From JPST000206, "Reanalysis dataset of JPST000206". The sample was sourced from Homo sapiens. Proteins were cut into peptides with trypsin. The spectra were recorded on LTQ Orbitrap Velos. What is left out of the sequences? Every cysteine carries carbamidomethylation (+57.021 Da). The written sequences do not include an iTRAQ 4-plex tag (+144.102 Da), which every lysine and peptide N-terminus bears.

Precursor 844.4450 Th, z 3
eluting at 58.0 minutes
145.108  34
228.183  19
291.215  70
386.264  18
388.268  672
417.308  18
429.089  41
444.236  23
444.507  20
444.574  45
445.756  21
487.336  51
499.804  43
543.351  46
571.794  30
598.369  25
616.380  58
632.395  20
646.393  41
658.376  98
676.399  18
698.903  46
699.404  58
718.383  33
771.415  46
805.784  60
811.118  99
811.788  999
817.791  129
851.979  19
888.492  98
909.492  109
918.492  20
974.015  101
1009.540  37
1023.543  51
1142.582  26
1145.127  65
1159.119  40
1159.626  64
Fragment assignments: {"811.788": "parent-H3PO4^3+", "388.268": "y2", "909.492": "b15-H3PO4^2+", "974.015": "b16-H3PO4^2+", "658.376": "b4-H3PO4", "888.492": "y15^2+", "291.215": "y1", "616.380": "y4", "487.336": "y3", "1023.543": "b17-H3PO4^2+", "543.351": "b3-H3PO4", "499.804": "b7-H3PO4^2+", "646.393": "b10-H3PO4^2+", "145.108": "whole tag", "718.383": "y12^2+", "571.794": "y9^2+", "1142.582": "y9", "598.369": "y4-H2O", "851.979": "b14-H3PO4^2+", "417.308": "b1"}
Best candidate: KGS(ph)DALRPPVPQGEDEVPK (99%)
PTMs: phosphorylation on S3 | Elemental formula: C99[13C]9H180N28[15N]3O36P | Precursor mass error: -1.0 ppm | Share of listed intensity explained: 75% | Cleavages seen: 8 of 18 | From protein: EH domain-binding protein 1-like protein 1 (EHBP1L1, Q8N3D4) | Position in protein: 308-326 | Species: Homo sapiens | Residues whose order the peaks leave open: G2-D4, A5-R7, P8-V10, P11-D15